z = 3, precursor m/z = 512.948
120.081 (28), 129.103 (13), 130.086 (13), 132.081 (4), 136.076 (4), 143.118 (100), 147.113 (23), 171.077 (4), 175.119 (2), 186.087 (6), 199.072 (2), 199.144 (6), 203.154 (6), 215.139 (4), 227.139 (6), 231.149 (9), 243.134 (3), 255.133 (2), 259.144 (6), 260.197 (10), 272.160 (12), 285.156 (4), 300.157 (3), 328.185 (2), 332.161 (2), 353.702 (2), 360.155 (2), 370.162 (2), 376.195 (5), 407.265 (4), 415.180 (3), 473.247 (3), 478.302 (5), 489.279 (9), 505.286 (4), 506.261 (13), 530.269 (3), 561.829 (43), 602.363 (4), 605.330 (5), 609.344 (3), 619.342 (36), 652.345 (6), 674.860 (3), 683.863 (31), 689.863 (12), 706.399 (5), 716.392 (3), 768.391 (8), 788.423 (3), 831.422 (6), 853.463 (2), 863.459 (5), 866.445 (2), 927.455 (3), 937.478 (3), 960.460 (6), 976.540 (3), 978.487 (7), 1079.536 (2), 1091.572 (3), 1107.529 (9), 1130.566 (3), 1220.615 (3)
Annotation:
120.081 imm. F
129.103 y1-H2O+
130.086 y1-NH3+
143.118 a1+
147.113 y1+
260.197 y2+
272.160 a2+
300.157 b2+
353.702 y6++
407.265 y3+
415.180 b3+
478.302 y4+
505.286 y8++
530.269 b8++
561.829 y9++
609.344 y5+
619.342 y10++
674.860 y11-H2O++
683.863 y11++
706.399 y6+
853.463 y7+
1130.566 b9+
Match: [Carbamidomethyl]-LEDIRFPMAFIK
ID confidence: probable
Alternatives: -
Modified residues: carbamidomethylation on the N-terminus
Intensity explained: 64%
Backbone bonds with an ion: 11 of 11
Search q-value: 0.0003
Measured neutral mass: 1535.822 Da
Residues the ladder does not order: none

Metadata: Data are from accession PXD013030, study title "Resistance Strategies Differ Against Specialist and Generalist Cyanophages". Sample conditions: organism: Synechococcus; treatment: cyanophage infection. Digestion protease: trypsin. Spectra were recorded on Q Exactive using HCD fragmentation.